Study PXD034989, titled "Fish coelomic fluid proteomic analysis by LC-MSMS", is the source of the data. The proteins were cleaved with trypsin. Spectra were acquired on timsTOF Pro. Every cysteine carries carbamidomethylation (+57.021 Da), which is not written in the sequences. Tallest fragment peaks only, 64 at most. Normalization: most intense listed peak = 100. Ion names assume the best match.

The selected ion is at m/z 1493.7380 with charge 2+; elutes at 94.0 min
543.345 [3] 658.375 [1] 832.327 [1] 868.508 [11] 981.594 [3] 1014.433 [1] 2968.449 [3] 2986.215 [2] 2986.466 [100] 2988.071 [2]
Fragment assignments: 2986.47 p, 868.51 y8, 543.35 y5, 981.59 y9, 658.38 y6, 1014.43 b10-18, 832.33 b8
Peptide: DAETQTDASISM[Oxidation]ETPEGIILPLDPVSLK
Estimated confidence: 0.60
Other contenders: none of these (0.40)
Measured neutral mass: 2985.461 Da